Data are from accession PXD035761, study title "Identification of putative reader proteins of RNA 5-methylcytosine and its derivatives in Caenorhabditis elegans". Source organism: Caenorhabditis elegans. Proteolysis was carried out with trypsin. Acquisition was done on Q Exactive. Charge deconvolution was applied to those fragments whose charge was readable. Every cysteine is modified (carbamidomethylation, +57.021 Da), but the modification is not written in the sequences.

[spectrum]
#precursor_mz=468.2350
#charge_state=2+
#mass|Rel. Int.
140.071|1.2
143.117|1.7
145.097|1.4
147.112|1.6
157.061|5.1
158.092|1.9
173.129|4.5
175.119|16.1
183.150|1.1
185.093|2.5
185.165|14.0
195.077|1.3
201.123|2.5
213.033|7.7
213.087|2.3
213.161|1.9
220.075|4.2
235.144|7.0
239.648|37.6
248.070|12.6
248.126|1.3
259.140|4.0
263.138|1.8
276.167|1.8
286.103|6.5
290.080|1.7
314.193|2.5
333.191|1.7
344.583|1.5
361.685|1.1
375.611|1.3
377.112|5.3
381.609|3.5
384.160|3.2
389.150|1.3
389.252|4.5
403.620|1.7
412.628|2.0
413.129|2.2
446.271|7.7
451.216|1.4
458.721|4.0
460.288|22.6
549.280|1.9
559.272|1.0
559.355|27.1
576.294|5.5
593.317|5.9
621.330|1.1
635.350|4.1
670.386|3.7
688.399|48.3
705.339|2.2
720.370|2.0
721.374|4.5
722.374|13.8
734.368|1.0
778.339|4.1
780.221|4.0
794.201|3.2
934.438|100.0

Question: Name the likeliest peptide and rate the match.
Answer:
- SCEVALTR: 99%

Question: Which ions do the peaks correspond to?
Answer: 175.119 -> y1+ | 276.167 -> y2+ | 389.252 -> y3+ | 460.288 -> y4+ | 559.355 -> y5+ | 688.399 -> y6+ | 248.070 -> b2+ | 377.112 -> b3+ | 158.092 -> y1-NH3+ | 259.140 -> y2-NH3+ | 670.386 -> y6-H2O+ | 220.075 -> a2+ | 389.150 -> int. CEV

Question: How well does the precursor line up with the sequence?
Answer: Calculated m/z: 468.2344; error: +1.3 ppm.

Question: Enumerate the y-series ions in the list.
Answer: y1, y2, y3, y4, y5 and y6.

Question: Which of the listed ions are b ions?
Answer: b2 and b3.